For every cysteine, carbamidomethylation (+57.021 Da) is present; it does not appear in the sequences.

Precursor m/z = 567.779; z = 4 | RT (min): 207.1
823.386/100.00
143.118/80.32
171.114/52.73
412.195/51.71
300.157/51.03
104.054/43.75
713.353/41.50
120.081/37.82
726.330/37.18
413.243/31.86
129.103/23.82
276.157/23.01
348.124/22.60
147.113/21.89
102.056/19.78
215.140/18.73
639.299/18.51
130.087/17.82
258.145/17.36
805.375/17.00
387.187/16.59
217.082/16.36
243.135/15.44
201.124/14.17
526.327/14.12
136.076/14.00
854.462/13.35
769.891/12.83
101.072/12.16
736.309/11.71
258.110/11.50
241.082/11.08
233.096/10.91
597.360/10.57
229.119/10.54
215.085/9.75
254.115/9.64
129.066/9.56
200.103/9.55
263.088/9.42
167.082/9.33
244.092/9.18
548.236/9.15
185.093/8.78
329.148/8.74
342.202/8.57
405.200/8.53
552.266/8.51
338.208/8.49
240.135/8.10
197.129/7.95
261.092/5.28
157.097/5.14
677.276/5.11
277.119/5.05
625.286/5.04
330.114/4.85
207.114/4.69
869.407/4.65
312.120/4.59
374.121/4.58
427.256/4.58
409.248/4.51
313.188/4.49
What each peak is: y1 +K 147.113, y2 +E 276.157, y3 +E 405.200, y4 +F 552.266, y5 +S 639.299, y6 +S 726.330, y7 +P 823.386, y7^2 412.195, b2 +AV 171.114, b3 +E 300.157, b4 +I 413.243, b5 +L 526.327, b6 +A 597.360, b8 +QE 854.462, y1-H2O 129.103, y1-NH3 130.087, y2-H2O 258.145, y3-H2O 387.187, y7-H2O 805.375, a2 143.118, internal PS-CO 157.097, internal PS-H2O 167.082, internal PS 185.093, internal AQ 200.103, internal VE-CO 201.124, internal MT-H2O 215.085, internal EI-CO 215.140, internal TD 217.082, internal VE 229.119, internal MT 233.096, internal EI 243.135, internal QE 258.110, internal EM 261.092, internal MM 263.088, internal FE 277.119, internal LAQ 313.188, internal AQE 329.148, internal MTD-H2O 330.114, internal VEI 342.202, internal MTD 348.124, internal EILA 427.256, internal PSSFE 548.236, internal PSSFEE 677.276, imm(Q) 101.072, imm(E) 102.056, imm(M) 104.054, imm(F) 120.081
Likeliest peptide: AVEILAQEMMTDLPSSFEEK
Probability: 0.99
Mods: none
Formula: C98H158N22O35S2
Calculated monoisotopic mass: 2267.0701 Da

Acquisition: This sample is of Homo sapiens origin. The sample: method: Q Exactive, LC-MS/MS. Proteolytic enzyme: trypsin. Fragmentation was carried out by HCD.